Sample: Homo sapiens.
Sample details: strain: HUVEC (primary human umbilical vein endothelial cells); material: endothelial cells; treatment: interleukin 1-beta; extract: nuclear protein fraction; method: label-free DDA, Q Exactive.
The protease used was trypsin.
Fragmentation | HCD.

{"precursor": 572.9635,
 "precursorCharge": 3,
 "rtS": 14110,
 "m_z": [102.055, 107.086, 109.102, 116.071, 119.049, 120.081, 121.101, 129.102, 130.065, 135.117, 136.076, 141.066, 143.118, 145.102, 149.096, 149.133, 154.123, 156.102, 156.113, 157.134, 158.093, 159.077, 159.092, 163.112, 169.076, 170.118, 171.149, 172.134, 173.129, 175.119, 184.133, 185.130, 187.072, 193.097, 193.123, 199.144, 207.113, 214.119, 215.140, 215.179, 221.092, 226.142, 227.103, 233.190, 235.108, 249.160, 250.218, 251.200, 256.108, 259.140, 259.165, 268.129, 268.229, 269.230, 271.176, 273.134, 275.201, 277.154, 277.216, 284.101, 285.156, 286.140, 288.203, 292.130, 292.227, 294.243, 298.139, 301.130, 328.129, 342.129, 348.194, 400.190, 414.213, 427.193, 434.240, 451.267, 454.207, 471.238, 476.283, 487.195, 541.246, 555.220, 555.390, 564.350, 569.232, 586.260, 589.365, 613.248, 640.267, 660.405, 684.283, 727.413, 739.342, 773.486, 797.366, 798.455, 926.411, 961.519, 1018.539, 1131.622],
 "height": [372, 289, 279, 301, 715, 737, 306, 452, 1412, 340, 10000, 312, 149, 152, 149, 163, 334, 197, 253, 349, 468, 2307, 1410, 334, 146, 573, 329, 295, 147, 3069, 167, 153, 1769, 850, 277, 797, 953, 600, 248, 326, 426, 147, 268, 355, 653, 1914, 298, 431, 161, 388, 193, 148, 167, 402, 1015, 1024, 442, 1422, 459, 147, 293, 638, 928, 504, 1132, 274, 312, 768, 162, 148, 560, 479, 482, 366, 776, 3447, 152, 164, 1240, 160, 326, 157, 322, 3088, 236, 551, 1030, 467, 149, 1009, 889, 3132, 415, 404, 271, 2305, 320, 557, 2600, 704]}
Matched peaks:
y1	175.119
y2	288.203
y3	451.267
y4	564.350
y5	727.413
y6	798.455
y7	961.519
y8	1018.539
y9	1131.622
b2	187.072
b3	286.140
b5	586.260
y1-17	158.093
y2-17	271.176
y3-17	434.240
b3-18	268.129
b5-17	569.232
b7-17	739.342
a2	159.077
int GY-28	193.097
int YA-28	207.113
int VN	214.119
int GY	221.092
int YA	235.108
int YL-28	249.160
int NW-28	273.134
int YL	277.154
int AVN	285.156
int GYA	292.130
int NW	301.130
int AYL	348.194
int NWL	414.213
int AVNW	471.238
Y immonium	136.076
W immonium	159.092
Peptide: DAVNWLGYAYLYIR, probability 0.99
Modified residues: none; Theoretical neutral mass: 1715.8671 Da; Share of listed intensity explained: 67%; Source protein: U5 small nuclear ribonucleoprotein 200 kDa helicase (SNRNP200, O75643); Neutral mass: 1715.869 Da